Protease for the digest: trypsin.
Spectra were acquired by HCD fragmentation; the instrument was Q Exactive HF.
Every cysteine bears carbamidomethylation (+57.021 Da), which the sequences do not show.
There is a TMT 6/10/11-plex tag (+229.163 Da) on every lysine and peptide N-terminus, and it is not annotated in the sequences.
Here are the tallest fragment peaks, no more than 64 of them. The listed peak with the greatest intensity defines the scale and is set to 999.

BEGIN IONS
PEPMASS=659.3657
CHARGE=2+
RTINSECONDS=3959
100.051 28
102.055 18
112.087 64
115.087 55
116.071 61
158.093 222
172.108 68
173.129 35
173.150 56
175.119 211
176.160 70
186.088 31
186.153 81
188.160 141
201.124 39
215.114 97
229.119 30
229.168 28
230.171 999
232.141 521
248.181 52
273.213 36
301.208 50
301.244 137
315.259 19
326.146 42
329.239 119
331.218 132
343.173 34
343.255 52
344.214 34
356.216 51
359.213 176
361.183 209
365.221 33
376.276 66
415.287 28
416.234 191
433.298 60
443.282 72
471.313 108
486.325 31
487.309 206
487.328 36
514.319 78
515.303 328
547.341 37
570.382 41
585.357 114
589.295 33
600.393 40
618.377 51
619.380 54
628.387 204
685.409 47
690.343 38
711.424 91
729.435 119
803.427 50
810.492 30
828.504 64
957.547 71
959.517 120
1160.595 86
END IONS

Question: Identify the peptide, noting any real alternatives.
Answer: EGVITVEEGR
Confidence: firm, 99%

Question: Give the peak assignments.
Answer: 102.06 is E immonium; 112.09 is R-17 immonium; 158.09 is y1-17; 173.13 is internal TV-28; 175.12 is y1; 201.12 is internal TV; 215.11 is y2-17; 229.12 is internal VE; 230.17 is intact tag; 232.14 is y2; 331.22 is a1; 343.17 is y3-18; 359.21 is b1; 361.18 is y3; 416.23 is b2; 487.31 is a3; 515.30 is b3; 589.30 is y5; 600.39 is a4; 628.39 is b4; 690.34 is y6; 711.42 is b5-18; 729.44 is b5; 803.43 is y7; 810.49 is b6-18; 828.50 is b6; 957.55 is b7; 959.52 is y9
Likely co-fragmented peptide: VNAAIANGK, charge 2, m/z 658.41; its peaks: 376.28 is y1; 433.30 is y2; 443.28 is b2; 514.32 is b3; 547.34 is y3; 585.36 is b4; 618.38 is y4